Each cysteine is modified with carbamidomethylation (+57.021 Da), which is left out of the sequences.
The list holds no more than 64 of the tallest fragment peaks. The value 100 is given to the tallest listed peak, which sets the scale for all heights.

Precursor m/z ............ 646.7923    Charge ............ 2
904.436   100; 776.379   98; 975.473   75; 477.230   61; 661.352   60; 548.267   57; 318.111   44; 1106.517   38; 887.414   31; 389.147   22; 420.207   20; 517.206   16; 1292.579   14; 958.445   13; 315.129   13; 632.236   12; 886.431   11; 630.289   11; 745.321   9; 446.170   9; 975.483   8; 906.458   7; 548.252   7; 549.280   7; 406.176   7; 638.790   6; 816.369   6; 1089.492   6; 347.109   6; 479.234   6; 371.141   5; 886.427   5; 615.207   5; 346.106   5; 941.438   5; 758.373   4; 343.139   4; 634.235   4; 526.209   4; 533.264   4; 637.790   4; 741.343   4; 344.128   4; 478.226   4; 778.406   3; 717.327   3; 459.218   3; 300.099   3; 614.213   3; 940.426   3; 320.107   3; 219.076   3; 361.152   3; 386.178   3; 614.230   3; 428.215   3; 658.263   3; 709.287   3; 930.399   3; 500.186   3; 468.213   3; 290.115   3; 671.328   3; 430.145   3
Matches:
1. ADMAQDLAGGSEK (confidence 0.99)
Formula: C51H85N15O22S; Precursor mass error: -1.1 ppm; Bond coverage: 9 of 12; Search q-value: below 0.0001; Protein match: NAD(+) diphosphatase (CCNA_00267, A0A0H3C5J2); Position in protein: 69-81; Observed mass: 1291.570 Da; Stretches of unproven order: A1-D2, S11-K13
Interpreted peaks:
290.115,a3
300.099,b3-H2O
315.129,internal AQD
318.111,b3
361.152,a4
371.141,b4-H2O
389.147,b4
420.207,y4
428.215,internal AQDL
446.170,internal DMAQ
459.218,y5-H2O
477.230,y5
479.234,y10-H2O²⁺
500.186,b5-NH3
517.206,b5
548.267,y6
614.230,b6-H2O
615.207,b6-NH3
632.236,b6
637.790,parent-H2O²⁺
661.352,y7
717.327,a7
745.321,b7
758.373,y8-H2O
776.379,y8
886.427,y9-H2O
887.414,y9-NH3
904.436,y9
930.399,b10
958.445,y10-NH3
975.473,y10
1089.492,y11-NH3
1106.517,y11
1292.579,parent

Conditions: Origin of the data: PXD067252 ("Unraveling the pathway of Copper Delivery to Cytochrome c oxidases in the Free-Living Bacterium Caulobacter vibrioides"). Species sampled: Caulobacter vibrioides NA1000. Conditions of this sample: strain: NA1000; material: whole cells. Protease for the digest: trypsin. The spectra were recorded on timsTOF Pro.